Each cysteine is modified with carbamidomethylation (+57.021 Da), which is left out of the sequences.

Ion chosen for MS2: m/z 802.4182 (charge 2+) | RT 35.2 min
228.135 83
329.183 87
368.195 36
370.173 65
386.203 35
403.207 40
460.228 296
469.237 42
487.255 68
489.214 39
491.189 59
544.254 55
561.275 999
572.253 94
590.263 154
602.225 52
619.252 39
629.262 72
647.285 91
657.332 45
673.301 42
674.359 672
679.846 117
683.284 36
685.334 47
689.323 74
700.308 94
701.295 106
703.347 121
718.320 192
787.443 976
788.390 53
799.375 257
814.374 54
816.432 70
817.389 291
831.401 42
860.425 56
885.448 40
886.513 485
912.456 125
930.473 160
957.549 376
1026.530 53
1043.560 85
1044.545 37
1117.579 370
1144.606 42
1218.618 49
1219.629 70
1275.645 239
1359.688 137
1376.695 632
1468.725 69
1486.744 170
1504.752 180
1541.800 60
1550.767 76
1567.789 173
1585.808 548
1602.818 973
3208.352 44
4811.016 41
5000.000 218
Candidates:
- VQTGTCAVLITGNNR	0.99
Formula: C65H114N22O23S
Matched intensity: 68%
Backbone bonds with an ion: 12 of 14
Precursor neutral mass: 1602.822 Da
Stretches of unproven order: N13-R15
Explained peaks: 228.135 is b(2), 329.183 is b(3), 368.195 is b(4)-H2O, 386.203 is b(4), 403.207 is y(3), 460.228 is y(4), 469.237 is b(5)-H2O, 487.255 is b(5), 544.254 is y(5)-NH3, 561.275 is y(5), 647.285 is b(6), 657.332 is y(6)-NH3, 674.359 is y(6), 679.846 is y(13)-H2O++, 700.308 is b(7)-H2O, 701.295 is b(7)-NH3, 718.320 is b(7), 787.443 is y(7), 799.375 is b(8)-H2O, 817.389 is b(8), 886.513 is y(8), 912.456 is b(9)-H2O, 930.473 is b(9), 957.549 is y(9), 1026.530 is b(10)-NH3, 1043.560 is b(10), 1117.579 is y(10), 1144.606 is b(11), 1218.618 is y(11), 1219.629 is y(11) isotope, 1275.645 is y(12), 1376.695 is y(13), 1486.744 is y(14)-H2O, 1504.752 is y(14)

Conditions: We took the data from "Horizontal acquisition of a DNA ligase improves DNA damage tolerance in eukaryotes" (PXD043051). Taxonomy: Adineta vaga. Sample conditions: material: whole animal soluble protein extract. The proteins underwent trypsin digestion. Instrument of acquisition: timsTOF Pro.